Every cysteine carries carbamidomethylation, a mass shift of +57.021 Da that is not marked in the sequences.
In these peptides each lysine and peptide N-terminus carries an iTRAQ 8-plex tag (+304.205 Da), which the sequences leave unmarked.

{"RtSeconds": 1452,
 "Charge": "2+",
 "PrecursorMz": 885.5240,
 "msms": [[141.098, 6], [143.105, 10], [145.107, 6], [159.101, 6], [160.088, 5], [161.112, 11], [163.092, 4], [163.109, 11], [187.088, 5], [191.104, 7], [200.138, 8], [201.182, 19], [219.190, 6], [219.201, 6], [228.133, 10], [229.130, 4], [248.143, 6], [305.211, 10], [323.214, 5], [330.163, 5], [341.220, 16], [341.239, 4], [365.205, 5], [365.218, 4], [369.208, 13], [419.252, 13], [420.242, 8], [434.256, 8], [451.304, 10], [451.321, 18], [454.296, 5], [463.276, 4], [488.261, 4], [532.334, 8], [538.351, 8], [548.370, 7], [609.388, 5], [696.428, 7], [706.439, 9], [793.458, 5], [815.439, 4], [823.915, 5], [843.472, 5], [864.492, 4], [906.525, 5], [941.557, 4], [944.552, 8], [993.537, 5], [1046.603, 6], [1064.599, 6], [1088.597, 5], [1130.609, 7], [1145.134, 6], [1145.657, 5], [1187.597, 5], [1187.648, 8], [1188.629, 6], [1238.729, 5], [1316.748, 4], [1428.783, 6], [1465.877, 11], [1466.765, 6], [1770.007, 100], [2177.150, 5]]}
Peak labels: 451.32 (y_1 +K) | 609.39 (y_3 +GT) | 706.44 (y_4 +P) | 1238.73 (y_9) | 419.25 (b_1 +N) | 532.33 (b_2 +I) | 793.46 (b_4 +FN) | 906.53 (b_5 +L) | 1064.60 (b_7 +SA) | 1046.60 (b_7-H2O) | 305.21 (whole tag)
Possible peptides: {"NIFNLSAPGTK": "90%"}
Modifications: only the fixed ones; Elemental formula: C66[13C]14H132N20[15N]2O22; Calculated monoisotopic mass: 1769.0297 Da; Error: +2.1 ppm; Matched intensity: 16%; Bonds covered: 7 of 10

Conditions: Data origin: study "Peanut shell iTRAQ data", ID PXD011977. The biological material was derived from Arachis hypogaea. Sample details: run type: fraction series; material: shell; extract: high-pH reversed-phase peptide fraction; itraq channels: mixed treatment conditions. Cleavage enzyme: trypsin. Run on TripleTOF 5600.